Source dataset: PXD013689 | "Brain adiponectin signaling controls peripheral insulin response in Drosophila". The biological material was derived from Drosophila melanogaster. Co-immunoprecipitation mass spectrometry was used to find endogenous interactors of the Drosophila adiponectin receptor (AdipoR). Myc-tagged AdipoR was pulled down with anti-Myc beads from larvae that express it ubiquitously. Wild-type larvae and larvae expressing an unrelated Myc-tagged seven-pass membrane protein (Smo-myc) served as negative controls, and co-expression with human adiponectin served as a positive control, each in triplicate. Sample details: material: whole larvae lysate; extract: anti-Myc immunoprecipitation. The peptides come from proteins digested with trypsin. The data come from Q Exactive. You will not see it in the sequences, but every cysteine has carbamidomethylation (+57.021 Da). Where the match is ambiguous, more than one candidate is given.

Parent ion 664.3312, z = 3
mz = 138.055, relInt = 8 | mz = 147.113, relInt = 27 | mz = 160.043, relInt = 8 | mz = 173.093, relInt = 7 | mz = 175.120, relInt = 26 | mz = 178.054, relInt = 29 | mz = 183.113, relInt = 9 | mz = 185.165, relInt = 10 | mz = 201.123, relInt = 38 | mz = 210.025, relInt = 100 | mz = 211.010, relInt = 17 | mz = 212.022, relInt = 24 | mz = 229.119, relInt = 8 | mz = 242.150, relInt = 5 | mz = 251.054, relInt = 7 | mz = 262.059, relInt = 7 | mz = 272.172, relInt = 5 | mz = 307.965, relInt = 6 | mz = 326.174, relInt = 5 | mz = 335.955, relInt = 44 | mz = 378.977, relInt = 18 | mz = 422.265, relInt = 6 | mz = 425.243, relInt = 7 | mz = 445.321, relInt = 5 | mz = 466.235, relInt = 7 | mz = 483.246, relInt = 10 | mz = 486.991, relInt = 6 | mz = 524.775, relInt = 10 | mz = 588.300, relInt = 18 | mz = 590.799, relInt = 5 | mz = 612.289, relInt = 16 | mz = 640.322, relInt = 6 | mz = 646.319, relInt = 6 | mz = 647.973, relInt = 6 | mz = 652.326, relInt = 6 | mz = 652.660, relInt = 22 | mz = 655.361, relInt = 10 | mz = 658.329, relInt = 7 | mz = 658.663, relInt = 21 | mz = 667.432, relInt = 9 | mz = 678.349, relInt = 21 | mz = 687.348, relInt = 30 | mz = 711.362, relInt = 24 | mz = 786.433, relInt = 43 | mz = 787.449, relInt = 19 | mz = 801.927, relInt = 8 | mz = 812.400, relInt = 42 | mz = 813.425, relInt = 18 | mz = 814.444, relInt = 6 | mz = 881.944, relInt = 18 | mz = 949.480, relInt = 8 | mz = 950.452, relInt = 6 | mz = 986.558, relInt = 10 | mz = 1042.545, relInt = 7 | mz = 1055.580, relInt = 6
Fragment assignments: 175.12 y_1, 201.12 a_2, 229.12 b_2, 326.17 int(PVE), 425.24 int(PVEV), 466.24 y_8-H2O(2+), 483.25 y_4, 524.78 y_9(2+), 588.30 y_15(3+), 612.29 y_5, 658.33 precursor-H2O(3+), 658.66 precursor-NH3(3+), 678.35 y_12-H2O(2+), 687.35 y_12(2+), 711.36 y_6, 801.93 y_14(2+), 812.40 y_7, 881.94 y_15(2+), 949.48 y_8, 1042.55 b_9
Matches: {"EVCTKPVEVHTVEGNHR": "99%"}
Modified residues: only the fixed ones
Elemental formula: C83H135N27O28S
Matched intensity: 39%
Backbone bonds with an ion: 10 of 16
Precursor neutral mass: 1989.972 Da